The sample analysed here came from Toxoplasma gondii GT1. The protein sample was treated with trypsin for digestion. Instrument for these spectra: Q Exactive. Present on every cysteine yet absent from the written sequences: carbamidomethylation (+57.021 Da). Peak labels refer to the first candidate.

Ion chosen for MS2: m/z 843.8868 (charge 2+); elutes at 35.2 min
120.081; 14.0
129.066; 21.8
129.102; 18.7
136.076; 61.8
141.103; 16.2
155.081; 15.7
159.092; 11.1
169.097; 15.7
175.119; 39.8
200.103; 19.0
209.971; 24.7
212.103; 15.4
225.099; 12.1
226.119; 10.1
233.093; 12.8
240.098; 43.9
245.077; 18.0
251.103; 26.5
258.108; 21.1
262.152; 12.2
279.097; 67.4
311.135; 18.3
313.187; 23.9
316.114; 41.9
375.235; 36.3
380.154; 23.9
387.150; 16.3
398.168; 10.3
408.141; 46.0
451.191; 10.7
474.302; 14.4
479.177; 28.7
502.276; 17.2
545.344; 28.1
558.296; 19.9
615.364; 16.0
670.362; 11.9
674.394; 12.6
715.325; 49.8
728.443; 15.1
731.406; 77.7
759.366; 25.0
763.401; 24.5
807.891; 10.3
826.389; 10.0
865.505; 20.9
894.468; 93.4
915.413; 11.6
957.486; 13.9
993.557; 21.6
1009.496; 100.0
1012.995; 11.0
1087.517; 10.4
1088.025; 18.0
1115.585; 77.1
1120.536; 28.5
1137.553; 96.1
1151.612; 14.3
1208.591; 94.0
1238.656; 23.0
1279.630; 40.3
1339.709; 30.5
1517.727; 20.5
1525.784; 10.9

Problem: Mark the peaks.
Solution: 175.119 (y1 +R), 375.235 (y3 +SL), 474.302 (y4 +V), 545.344 (y5 +A), 731.406 (y7 +GE), 894.468 (y8 +Y), 1009.496 (y9 +D), 1137.553 (y10 +Q), 1208.591 (y11 +A), 1279.630 (y12 +A), 279.097 (b2 +YD), 408.141 (b3 +E), 479.177 (b4 +A), 1120.536 (y10-17), 251.103 (a2), 200.103 (internal-AQ), 240.098 (internal-GEA-18), 245.077 (internal-DE), 258.108 (internal-GEA), 316.114 (internal-DEA), 387.150 (internal-DEAA), 136.076 (Imm-Y)

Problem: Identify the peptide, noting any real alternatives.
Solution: YDEAAQDYGEAVSLR
Estimated probability: 99%